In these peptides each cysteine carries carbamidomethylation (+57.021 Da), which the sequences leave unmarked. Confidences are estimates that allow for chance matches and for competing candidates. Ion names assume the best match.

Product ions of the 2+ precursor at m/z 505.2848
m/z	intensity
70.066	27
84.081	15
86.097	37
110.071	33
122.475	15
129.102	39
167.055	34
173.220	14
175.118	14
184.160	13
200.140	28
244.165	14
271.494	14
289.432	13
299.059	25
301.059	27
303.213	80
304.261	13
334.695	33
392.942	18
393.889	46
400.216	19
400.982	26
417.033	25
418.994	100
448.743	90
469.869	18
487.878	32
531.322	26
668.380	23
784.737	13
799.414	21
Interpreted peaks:
175.118: y1
303.213: y2
531.322: y4
668.380: y5
334.695: y5++
799.414: y6
400.216: y6++
448.743: y7++
70.066: immonium P
84.081: immonium K-NH3
86.097: immonium L/I
110.071: immonium H
Peptide: IPMHIDKR
Posterior probability: 99%
Modifications: none
Formula: C44H76N14O11S
Precursor mass error: +1.2 ppm
Share of listed intensity explained: 44%
Cleavages seen: 6 of 7
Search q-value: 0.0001
Protein match: Teichoic acid biosynthesis protein F (BATR1942_15750, A0ABN3ZDI9)
Position in protein: 443-450
Taxon: Bacillus atrophaeus
Observed mass: 1008.555 Da
Order taken from the database: I5-D6

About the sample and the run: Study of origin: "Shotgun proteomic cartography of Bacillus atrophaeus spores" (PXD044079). The sample under study is from Bacillus atrophaeus ATCC 9372. Recorded for this sample: strain: ATCC 9372; material: spores; extract: SDS-PAGE single band, trypsin digest. The proteins underwent trypsin digestion. Mass spectrometer used: Q Exactive HF.